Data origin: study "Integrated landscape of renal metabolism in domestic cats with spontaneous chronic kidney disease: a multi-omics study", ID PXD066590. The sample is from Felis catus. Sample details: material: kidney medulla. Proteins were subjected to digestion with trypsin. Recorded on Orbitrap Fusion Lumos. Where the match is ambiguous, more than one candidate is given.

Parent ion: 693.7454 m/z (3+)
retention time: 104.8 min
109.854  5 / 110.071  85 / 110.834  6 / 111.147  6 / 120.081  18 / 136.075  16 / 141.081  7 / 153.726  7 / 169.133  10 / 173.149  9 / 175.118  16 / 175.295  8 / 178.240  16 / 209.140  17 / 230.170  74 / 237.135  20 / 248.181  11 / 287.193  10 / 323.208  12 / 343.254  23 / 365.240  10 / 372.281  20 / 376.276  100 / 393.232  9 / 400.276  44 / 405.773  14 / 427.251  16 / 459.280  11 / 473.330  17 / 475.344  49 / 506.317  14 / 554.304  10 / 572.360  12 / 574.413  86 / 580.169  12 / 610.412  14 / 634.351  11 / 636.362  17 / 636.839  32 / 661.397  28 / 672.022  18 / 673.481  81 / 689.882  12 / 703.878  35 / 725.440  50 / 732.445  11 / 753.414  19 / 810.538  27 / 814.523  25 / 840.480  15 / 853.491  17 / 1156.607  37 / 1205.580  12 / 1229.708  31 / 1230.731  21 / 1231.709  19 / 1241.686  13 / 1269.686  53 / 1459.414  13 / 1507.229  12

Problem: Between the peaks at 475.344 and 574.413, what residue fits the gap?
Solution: The match is valine (V): gap 99.069, residue mass 99.068.

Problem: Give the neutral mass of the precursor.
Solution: Evaluating 3 × (m/z − 1.00728) gives 2078.214 Da.

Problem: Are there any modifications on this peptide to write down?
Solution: Yes. On the peptide: a TMT 6/10/11-plex tag on the N-terminus and a TMT 6/10/11-plex tag on K15.

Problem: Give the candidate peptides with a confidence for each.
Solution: (+229.16)-GIPLDQSSELHVVVK(+229.16) (very strong)

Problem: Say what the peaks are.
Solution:
m/z 110.071: imm. H
m/z 209.140: internal HV-CO
m/z 230.170: cleaved tag
m/z 237.135: internal HV
m/z 287.193: b1
m/z 372.281: a2
m/z 376.276: y1
m/z 400.276: b2
m/z 405.773: y5²⁺
m/z 475.344: y2
m/z 574.413: y3
m/z 610.412: b4
m/z 673.481: y4
m/z 703.878: b11²⁺
m/z 725.440: b5
m/z 753.414: b12²⁺
m/z 810.538: y5
m/z 840.480: y13²⁺
m/z 853.491: b6
m/z 1156.607: b9
m/z 1241.686: a10
m/z 1269.686: b10

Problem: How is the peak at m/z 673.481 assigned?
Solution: The signal at m/z 673.481 is annotated y4: the last 4 residues (VVVK), charge 1+.